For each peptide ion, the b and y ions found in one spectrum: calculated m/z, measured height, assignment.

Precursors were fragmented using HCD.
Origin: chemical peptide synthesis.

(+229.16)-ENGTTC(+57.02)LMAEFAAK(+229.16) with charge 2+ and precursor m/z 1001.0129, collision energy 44
-----
359.213=0.90 (b1+)
376.276=1.00 (y1+)
447.313=0.73 (y2+)
473.256=0.44 (b2+)
518.350=0.52 (y3+)
530.277=0.43 (b3+)
631.325=0.50 (b4+)
665.418=0.37 (y4+)
732.373=0.39 (b5+)
794.461=0.18 (y5+)
865.498=0.15 (y6+)
892.403=0.81 (b6+)
996.539=0.12 (y7+)
1005.487=0.46 (b7+)
1109.623=0.05 (y8+)
1136.528=0.32 (b8+)
1207.565=0.17 (b9+)
1336.607=0.18 (b10+)
-----

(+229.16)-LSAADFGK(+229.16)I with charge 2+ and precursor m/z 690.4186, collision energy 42
-----
343.254=0.69 (b1+)
430.286=0.58 (b2+)
489.360=0.18 (y2+)
501.323=0.37 (b3+)
546.381=0.35 (y3+)
572.361=0.24 (b4+)
624.871=0.10 (b8++)
687.387=1.00 (b5+)
693.450=0.57 (y4+)
808.477=0.17 (y5+)
834.456=0.15 (b6+)
879.514=0.13 (y6+)
891.477=0.11 (b7+)
950.551=0.07 (y7+)
1037.583=0.25 (y8+)
-----

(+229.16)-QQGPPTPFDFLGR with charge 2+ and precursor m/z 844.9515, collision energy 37
-----
175.119=0.20 (y1+)
232.140=0.08 (y2+)
345.224=0.04 (y3+)
358.229=0.58 (b1+)
426.224=0.01 (y7++)
486.287=0.47 (b2+)
492.293=1.00 (y4+)
543.309=0.50 (b3+)
573.801=0.05 (y10++)
607.320=0.07 (y5+)
640.362=0.09 (b4+)
737.414=0.02 (b5+)
754.388=0.02 (y6+)
838.462=0.36 (b6+)
851.441=0.22 (y7+)
952.489=0.03 (y8+)
1049.542=0.13 (y9+)
1082.583=0.03 (b8+)
1146.594=0.27 (y10+)
1197.610=0.24 (b9+)
1203.616=0.32 (y11+)
1331.674=0.14 (y12+)
1457.763=0.02 (b11+)
1514.784=0.07 (b12+)
-----

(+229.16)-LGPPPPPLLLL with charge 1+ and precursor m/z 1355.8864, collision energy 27
-----
343.254=0.21 (b1+)
400.276=0.53 (b2+)
497.328=1.00 (b3+)
568.407=0.03 (y5+)
594.381=0.40 (b4+)
665.460=0.26 (y6+)
691.434=0.13 (b5+)
762.512=0.69 (y7+)
788.487=0.03 (b6+)
859.565=0.91 (y8+)
956.618=0.60 (y9+)
998.624=0.15 (b8+)
1013.639=0.35 (y10+)
1111.708=0.20 (b9+)
1224.792=0.11 (b10+)
-----

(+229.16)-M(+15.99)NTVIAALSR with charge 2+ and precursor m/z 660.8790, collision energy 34
-----
175.119=1.00 (y1+)
262.151=0.16 (y2+)
365.235=0.05 (y7++)
375.235=0.09 (y3+)
377.206=0.27 (b1+)
446.272=0.11 (y4+)
491.249=0.07 (b2+)
517.309=0.21 (y5+)
592.296=0.16 (b3+)
630.393=0.36 (y6+)
691.365=0.26 (b4+)
729.462=0.34 (y7+)
804.449=0.15 (b5+)
830.509=0.17 (y8+)
875.486=0.13 (b6+)
944.552=0.44 (y9+)
946.523=0.28 (b7+)
1059.607=0.08 (b8+)
-----

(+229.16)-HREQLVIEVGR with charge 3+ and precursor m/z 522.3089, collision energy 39
-----
175.119=1.00 (y1+)
184.118=0.01 (b1++)
232.140=0.09 (y2+)
262.169=0.07 (b2++)
287.171=0.02 (y5++)
326.690=0.26 (b3++)
331.209=0.49 (y3+)
367.229=0.05 (b1+)
390.719=0.18 (b4++)
447.261=0.24 (b5++)
460.251=0.31 (y4+)
496.796=0.56 (b6++)
521.798=0.38 (y9++)
553.338=0.35 (b7++)
573.336=0.53 (y5+)
599.849=0.06 (y10++)
617.859=0.73 (b8++)
652.373=0.08 (b3+)
667.393=0.06 (b9++)
672.404=0.29 (y6+)
780.431=0.01 (b4+)
785.488=0.10 (y7+)
893.515=0.03 (b5+)
913.547=0.04 (y8+)
992.584=0.04 (b6+)
1042.589=0.05 (y9+)
1234.711=0.02 (b8+)
-----

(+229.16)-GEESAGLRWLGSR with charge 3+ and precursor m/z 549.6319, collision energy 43
-----
175.119=1.00 (y1+)
262.151=0.11 (y2+)
287.192=0.16 (b1+)
319.172=0.56 (y3+)
387.722=0.04 (y6++)
416.234=0.50 (b2+)
432.257=0.49 (y4+)
444.264=0.03 (y7++)
472.775=0.05 (y8++)
508.293=0.08 (y9++)
515.280=0.46 (b8++)
545.277=0.54 (b3+)
551.809=0.29 (y10++)
608.320=0.10 (b9++)
616.331=0.15 (y11++)
618.336=0.62 (y5+)
632.309=0.51 (b4+)
664.862=0.04 (b10++)
680.852=0.03 (y12++)
693.372=0.11 (b11++)
703.346=0.21 (b5+)
736.888=0.19 (b12++)
760.367=0.50 (b6+)
873.452=0.09 (b7+)
1029.553=0.01 (b8+)
1215.632=0.02 (b9+)
-----

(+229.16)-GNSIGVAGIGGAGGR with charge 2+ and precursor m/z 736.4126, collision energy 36
-----
175.119=0.55 (y1+)
232.140=0.07 (y2+)
287.192=0.47 (b1+)
289.162=0.16 (y3+)
360.199=0.12 (y4+)
401.235=0.54 (b2+)
417.220=0.16 (y5+)
474.242=0.38 (y6+)
488.267=1.00 (b3+)
587.326=0.09 (y7+)
601.351=0.54 (b4+)
644.347=0.34 (y8+)
658.372=0.81 (b5+)
715.385=0.63 (y9+)
757.441=0.61 (b6+)
814.453=0.13 (y10+)
828.478=0.35 (b7+)
871.474=0.73 (y11+)
885.499=0.61 (b8+)
984.559=0.21 (y12+)
998.583=0.15 (b9+)
1055.605=0.08 (b10+)
1071.591=0.20 (y13+)
1112.626=0.07 (b11+)
1183.663=0.04 (b12+)
1185.633=0.11 (y14+)
1240.685=0.02 (b13+)
-----

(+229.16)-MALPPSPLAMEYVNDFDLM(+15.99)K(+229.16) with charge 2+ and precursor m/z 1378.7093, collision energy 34
-----
361.211=0.11 (b1+)
376.276=0.09 (y1+)
432.248=0.51 (b2+)
523.311=0.02 (y2+)
545.332=1.00 (b3+)
636.395=0.05 (y3+)
642.385=0.05 (b4+)
826.469=0.07 (b6+)
898.491=0.03 (y5+)
1013.518=0.01 (y6+)
1036.606=0.02 (b8+)
1106.547=0.31 (y17++)
1127.560=0.02 (y7+)
1226.629=0.01 (y8+)
1389.692=0.01 (y9+)
-----

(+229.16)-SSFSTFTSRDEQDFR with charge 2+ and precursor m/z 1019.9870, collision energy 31
-----
175.119=0.08 (y1+)
317.202=0.02 (b1+)
322.187=1.00 (y2+)
404.234=0.02 (b2+)
437.214=0.01 (y3+)
551.303=0.01 (b3+)
565.273=0.05 (y4+)
638.335=0.01 (b4+)
673.333=0.01 (b10++)
694.315=0.13 (y5+)
739.382=0.01 (b5+)
809.342=0.04 (y6+)
859.397=0.07 (b13++)
886.451=0.01 (b6+)
932.931=0.03 (b14++)
1345.659=0.05 (b10+)
1717.787=0.05 (b13+)
-----

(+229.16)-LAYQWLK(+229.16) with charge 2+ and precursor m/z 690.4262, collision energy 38
-----
343.254=0.97 (b1+)
376.276=1.00 (y1+)
414.291=0.84 (b2+)
489.360=0.47 (y2+)
519.303=0.01 (y6++)
577.355=0.38 (b3+)
675.439=0.42 (y3+)
705.413=0.51 (b4+)
803.498=0.19 (y4+)
891.493=0.19 (b5+)
966.561=0.18 (y5+)
1004.577=0.11 (b6+)
1037.598=0.23 (y6+)
-----

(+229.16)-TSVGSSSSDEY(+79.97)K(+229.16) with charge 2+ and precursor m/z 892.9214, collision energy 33
-----
331.218=0.65 (b1+)
376.276=0.55 (y1+)
418.250=0.65 (b2+)
517.318=0.76 (b3+)
574.340=0.39 (b4+)
619.305=0.25 (y2+)
661.372=0.26 (b5+)
748.348=0.66 (y3+)
835.436=0.54 (b7+)
863.375=0.18 (y4+)
922.468=0.17 (b8+)
950.407=0.18 (y5+)
1037.495=1.00 (b9+)
1124.471=0.20 (y7+)
1166.537=0.27 (b10+)
1211.503=0.26 (y8+)
1268.525=0.51 (y9+)
1367.593=0.17 (y10+)
1454.625=0.28 (y11+)
-----

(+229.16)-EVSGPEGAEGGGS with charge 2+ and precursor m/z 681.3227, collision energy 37
-----
106.050=0.12 (y1+)
163.071=0.32 (y2+)
220.093=0.04 (y3+)
277.114=0.21 (y4+)
359.213=0.34 (b1+)
406.157=0.07 (y5+)
458.281=0.59 (b2+)
545.313=0.47 (b3+)
602.335=1.00 (b4+)
699.387=0.11 (b5+)
828.430=0.62 (b6+)
885.452=0.81 (b7+)
956.489=0.55 (b8+)
1085.531=0.32 (b9+)
1142.553=0.09 (b10+)
-----